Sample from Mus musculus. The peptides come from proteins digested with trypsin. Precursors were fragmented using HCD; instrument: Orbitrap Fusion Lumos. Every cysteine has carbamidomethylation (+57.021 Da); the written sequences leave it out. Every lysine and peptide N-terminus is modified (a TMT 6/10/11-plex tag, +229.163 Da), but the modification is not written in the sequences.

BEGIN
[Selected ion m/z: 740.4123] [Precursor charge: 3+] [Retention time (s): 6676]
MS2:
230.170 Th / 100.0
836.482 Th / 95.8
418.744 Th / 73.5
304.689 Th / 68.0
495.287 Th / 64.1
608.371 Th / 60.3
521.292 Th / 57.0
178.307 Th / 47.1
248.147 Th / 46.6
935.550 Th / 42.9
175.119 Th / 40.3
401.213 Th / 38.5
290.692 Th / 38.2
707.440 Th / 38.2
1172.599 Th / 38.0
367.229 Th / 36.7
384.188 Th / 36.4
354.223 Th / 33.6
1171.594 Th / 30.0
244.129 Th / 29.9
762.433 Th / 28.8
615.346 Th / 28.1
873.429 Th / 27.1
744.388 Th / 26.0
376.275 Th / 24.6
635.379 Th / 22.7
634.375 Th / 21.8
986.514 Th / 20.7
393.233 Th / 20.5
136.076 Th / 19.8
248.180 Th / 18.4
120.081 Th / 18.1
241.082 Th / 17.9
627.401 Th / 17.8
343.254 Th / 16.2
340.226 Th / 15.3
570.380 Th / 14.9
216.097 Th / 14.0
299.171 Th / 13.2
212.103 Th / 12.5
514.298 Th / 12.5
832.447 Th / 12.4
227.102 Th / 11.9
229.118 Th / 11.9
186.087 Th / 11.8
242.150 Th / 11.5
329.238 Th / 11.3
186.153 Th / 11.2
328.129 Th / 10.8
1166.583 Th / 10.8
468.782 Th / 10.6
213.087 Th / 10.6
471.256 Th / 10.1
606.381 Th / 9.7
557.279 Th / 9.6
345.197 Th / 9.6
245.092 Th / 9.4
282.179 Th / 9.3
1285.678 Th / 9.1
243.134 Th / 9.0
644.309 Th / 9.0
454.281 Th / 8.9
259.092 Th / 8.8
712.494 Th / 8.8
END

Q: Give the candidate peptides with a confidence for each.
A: {"HQLVEVIGQLEETLPER": "almost certain"}

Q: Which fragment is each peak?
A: 175.12 = y1, 401.21 = y3, 514.30 = y4, 615.35 = y5, 744.39 = y6, 873.43 = y7, 986.51 = y8, 1171.59 = y10, 367.23 = b1, 495.29 = b2, 248.15 = b2^2, 608.37 = b3, 304.69 = b3^2, 707.44 = b4, 354.22 = b4^2, 836.48 = b5, 418.74 = b5^2, 935.55 = b6, 384.19 = y3-NH3, 299.17 = y5-H2O^2, 186.09 = int GQ, 227.10 = int PE, 229.12 = int VE, 241.08 = int EE-H2O, 242.15 = int QL, 243.13 = int LE, 259.09 = int EE, 230.17 = whole tag, 1172.60 = y10+i